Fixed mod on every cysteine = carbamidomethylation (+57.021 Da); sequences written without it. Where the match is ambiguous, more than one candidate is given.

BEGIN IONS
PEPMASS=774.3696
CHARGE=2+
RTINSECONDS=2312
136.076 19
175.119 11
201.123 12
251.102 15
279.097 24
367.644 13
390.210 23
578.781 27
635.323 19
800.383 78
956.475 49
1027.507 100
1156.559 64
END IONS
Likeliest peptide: YDIEAK[Formyl]CLHNTR (90%)
Mods: formylation on K6
Formula: C65H102N20O22S
Explained intensity: 94%
Bond coverage: 7 of 11
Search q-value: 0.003
Source protein: Troponin I, slow skeletal muscle (Tnni1, Q9WUZ5)
Organism: Mus musculus
Precursor neutral mass: 1546.725 Da
Labelled peaks:
175.12 → y1
390.21 → y3
800.38 → y6
956.48 → y7
1027.51 → y8
1156.56 → y9
578.78 → y9^2+
635.32 → y10^2+
279.10 → b2
251.10 → a2
136.08 → imm(Y)

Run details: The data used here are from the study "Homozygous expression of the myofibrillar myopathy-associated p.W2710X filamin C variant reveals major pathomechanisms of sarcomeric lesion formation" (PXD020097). Sampled organism(s): Mus musculus. Enzyme used for proteolysis: trypsin. The data come from Q Exactive.